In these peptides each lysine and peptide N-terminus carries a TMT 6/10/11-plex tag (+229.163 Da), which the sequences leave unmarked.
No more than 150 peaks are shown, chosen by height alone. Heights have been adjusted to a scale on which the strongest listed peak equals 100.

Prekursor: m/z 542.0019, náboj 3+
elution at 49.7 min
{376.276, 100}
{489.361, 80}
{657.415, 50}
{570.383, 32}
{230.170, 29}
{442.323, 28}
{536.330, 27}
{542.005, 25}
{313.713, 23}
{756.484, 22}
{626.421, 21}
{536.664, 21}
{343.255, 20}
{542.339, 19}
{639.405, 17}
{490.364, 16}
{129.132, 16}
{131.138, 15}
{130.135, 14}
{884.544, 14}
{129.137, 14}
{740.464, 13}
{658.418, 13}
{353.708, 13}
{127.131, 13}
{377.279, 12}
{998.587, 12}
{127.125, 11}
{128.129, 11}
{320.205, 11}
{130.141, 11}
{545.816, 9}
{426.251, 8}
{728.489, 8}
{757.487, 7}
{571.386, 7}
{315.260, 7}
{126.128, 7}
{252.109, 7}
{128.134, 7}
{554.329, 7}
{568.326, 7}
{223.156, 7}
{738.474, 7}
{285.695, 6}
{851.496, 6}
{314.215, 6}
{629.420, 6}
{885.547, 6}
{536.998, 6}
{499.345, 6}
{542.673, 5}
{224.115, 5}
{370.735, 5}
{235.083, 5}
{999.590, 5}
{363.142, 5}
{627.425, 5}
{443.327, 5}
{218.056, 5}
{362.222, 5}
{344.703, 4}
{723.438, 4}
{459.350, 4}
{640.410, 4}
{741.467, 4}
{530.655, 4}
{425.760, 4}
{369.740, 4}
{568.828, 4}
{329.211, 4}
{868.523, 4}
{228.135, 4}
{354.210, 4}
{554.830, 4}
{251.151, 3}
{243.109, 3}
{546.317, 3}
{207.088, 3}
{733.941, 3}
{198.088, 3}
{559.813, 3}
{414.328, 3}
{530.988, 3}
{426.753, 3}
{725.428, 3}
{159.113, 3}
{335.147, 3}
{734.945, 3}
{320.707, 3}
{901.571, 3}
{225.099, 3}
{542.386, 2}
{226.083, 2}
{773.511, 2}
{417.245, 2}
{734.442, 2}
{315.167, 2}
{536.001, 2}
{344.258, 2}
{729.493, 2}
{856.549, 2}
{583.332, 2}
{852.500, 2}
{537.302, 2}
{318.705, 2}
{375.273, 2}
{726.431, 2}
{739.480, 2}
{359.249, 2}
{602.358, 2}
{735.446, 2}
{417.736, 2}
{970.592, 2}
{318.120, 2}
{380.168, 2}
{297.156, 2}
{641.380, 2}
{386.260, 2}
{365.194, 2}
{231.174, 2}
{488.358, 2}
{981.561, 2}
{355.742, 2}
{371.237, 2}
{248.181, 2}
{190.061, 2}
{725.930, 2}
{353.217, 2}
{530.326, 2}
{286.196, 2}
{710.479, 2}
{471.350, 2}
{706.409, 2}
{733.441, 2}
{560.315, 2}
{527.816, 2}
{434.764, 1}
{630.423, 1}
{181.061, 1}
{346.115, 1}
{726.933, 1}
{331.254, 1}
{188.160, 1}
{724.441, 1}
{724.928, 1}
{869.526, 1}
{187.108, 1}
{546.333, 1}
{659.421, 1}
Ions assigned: 376.28 is y1+; 489.36 is y2+; 657.42 is b4+; 570.38 is b3+; 230.17 is tag ion; 442.32 is b2+; 536.33 is precursor-NH3+++; 542.01 is precursor+++; 313.71 is y3++; 756.48 is b5+; 626.42 is y3+; 536.66 is precursor-NH3+++ 13C; 343.26 is b1+; 542.34 is precursor+++ 13C; 639.41 is b4-H2O+; 490.36 is y2+ 13C; 129.13 is reporter; 131.14 is reporter; 130.14 is reporter; 884.54 is b6+; 129.14 is reporter; 740.46 is y4+; 658.42 is b4+ 13C; 127.13 is reporter; 377.28 is y1+ 13C; 998.59 is b7+; 127.13 is reporter; 128.13 is reporter; 130.14 is reporter; 426.25 is y5-NH3++; 728.49 is a5+; 757.49 is b5+ 13C; 571.39 is b3+ 13C; 315.26 is a1+; 126.13 is reporter; 252.11 is int NH; 128.13 is reporter; 568.33 is b8++; 223.16 is int HI-CO; 738.47 is b5-H2O+; 851.50 is y5-NH3+; 314.22 is y3++ 13C; 629.42 is a4+; 885.55 is b6+ 13C; 537.00 is precursor-NH3+++ 13C2; 542.67 is precursor+++ 13C2; 224.12 is int NH-CO; 370.74 is y4++; 999.59 is b7+ 13C; 627.43 is y3+ 13C; 443.33 is b2+ 13C; 362.22 is y4-NH3++; 723.44 is y4-NH3+; 640.41 is b4-H2O+ 13C; 741.47 is y4+ 13C; 568.83 is b8++ 13C; 868.52 is y5+; 228.14 is int VQ; 251.15 is int HI; 243.11 is int QN; 559.81 is b8-NH3++; 414.33 is a2+; 426.75 is y5-NH3++ 13C; 159.11 is int SV-CO; 315.17 is int VQS; 536.00 is precursor-H2O+++; 344.26 is b1+ 13C; 729.49 is a5+ 13C; 856.55 is a6+; 583.33 is y8-NH3++; 852.50 is y5-NH3+ 13C; 739.48 is b5-H2O+ 13C; 359.25 is y1-NH3+; 970.59 is a7+; 380.17 is int QNH; 297.16 is int VQS-H2O; 641.38 is y9++; 365.19 is int NHI; 231.17 is tag ion 13C; 981.56 is b7-NH3+; 371.24 is y4++ 13C; 471.35 is y2-H2O+; 560.32 is b8-NH3++ 13C; 527.82 is y7++; 434.76 is y5++; 630.42 is a4+ 13C; 724.44 is y4-NH3+ 13C; 869.53 is y5+ 13C; 187.11 is int SV; 659.42 is b4+ 13C2
Putative IDs:
* LVQSVQNHIK: firm
Modified residues: only the fixed ones
Chemical formula: C67[13C]8H128N18[15N]2O19
Precursor mass error: -2.2 ppm
Explained intensity: 83%
Bonds covered: 9 of 9
From protein: Thioredoxin reductase 1, mitochondrial (Trxr1, P91938)
Protein positions: 204-213
Order not fixed by the main ion series: none

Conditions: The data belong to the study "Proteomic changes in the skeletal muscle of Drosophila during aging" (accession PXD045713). Source species: Drosophila melanogaster. Experimental condition: run type: fraction series; strain: w1118; material: thorax (skeletal muscle), male; mixed conditions: age 1 week and 8 weeks; fraction: 5. Digested with trypsin. Instrument and fragmentation method: Orbitrap Fusion, HCD.